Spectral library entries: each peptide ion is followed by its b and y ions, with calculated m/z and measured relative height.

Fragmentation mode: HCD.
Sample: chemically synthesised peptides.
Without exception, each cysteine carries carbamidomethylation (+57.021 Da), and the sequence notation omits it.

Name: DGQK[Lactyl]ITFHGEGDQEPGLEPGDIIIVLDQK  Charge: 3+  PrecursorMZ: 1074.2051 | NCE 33
147.11 / 9 = y1, 173.06 / 7 = b2
275.17 / 19 = y2, 301.11 / 13 = b3
390.20 / 26 = y3, 501.23 / 36 = b4
503.28 / 29 = y4, 602.35 / 35 = y5
605.86 / 10 = y11 2+, 614.31 / 6 = b5
715.36 / 3 = b6, 715.43 / 30 = y6
743.33 / 2 = b13 2+, 803.96 / 12 = y15 2+
807.86 / 5 = b14 2+, 828.52 / 17 = y7
941.60 / 11 = y8, 999.49 / 15 = b8
1056.51 / 7 = b9, 1056.63 / 4 = y9
1113.65 / 8 = y10, 1185.55 / 19 = b10
1210.70 / 100 = y11, 1242.57 / 7 = b11
1253.63 / 3 = y23 2+, 1339.75 / 12 = y12
1357.60 / 20 = b12, 1359.67 / 4 = b25 2+
1360.69 / 9 = y25 2+, 1485.66 / 16 = b13
1509.85 / 5 = y14, 1606.91 / 16 = y15
1614.70 / 51 = b14

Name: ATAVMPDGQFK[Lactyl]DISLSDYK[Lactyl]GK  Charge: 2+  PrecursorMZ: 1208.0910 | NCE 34
147.11 / 10 = y1, 173.09 / 12 = b2
204.13 / 31 = y2, 244.13 / 77 = b3
343.20 / 78 = b4, 404.25 / 68 = y3
474.24 / 14 = b5, 567.31 / 47 = y4
682.34 / 25 = y5, 769.37 / 72 = y6
882.46 / 30 = y7, 969.49 / 100 = y8
971.48 / 23 = y16 2+, 1082.57 / 42 = y9
1197.60 / 41 = y10, 1397.72 / 38 = y11
1544.78 / 30 = y12, 1729.86 / 18 = y14
1941.94 / 41 = y16

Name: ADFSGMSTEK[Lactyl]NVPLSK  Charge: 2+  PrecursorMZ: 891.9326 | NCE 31
147.11 / 27 = y1, 187.07 / 6 = b2
234.14 / 25 = y2, 334.14 / 1 = b3
347.23 / 5 = y3, 444.28 / 100 = y4
543.35 / 6 = y5, 609.23 / 4 = b6
653.34 / 5 = y11 2+, 657.39 / 2 = y6
670.30 / 1 = b12 2+, 696.27 / 1 = b7
775.36 / 1 = b14 2+, 818.88 / 1 = b15 2+
856.41 / 4 = y15 2+, 986.55 / 9 = y8
1087.60 / 6 = y9, 1174.63 / 17 = y10
1305.67 / 3 = y11, 1339.58 / 1 = b12
1362.69 / 2 = y12

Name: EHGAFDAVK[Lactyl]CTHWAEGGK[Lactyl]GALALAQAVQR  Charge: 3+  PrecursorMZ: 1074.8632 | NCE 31
175.12 / 61 = y1, 267.11 / 100 = b2
303.18 / 27 = y2, 324.13 / 25 = b3
395.17 / 27 = b4, 402.25 / 7 = y3
414.19 / 5 = b8 2+, 473.28 / 15 = y4
542.24 / 10 = b5, 601.34 / 23 = y5
649.38 / 1 = y12 2+, 657.26 / 12 = b6
672.38 / 33 = y6, 728.30 / 11 = b7
785.46 / 16 = y7, 827.37 / 15 = b8
856.50 / 55 = y8, 899.48 / 7 = y17 2+
934.90 / 4 = b16 2+, 969.58 / 22 = y9
1018.54 / 14 = y19 2+, 1027.48 / 31 = b9
1040.62 / 5 = y10, 1091.98 / 12 = b19 2+
1097.64 / 24 = y11, 1184.04 / 4 = b21 2+
1297.76 / 5 = y12, 1354.78 / 3 = y13
1411.17 / 9 = b26 2+, 1411.80 / 21 = y14
1478.74 / 12 = y27 2+, 1524.74 / 5 = b28 2+
1540.84 / 16 = y15, 1611.88 / 28 = y16
1797.96 / 8 = y17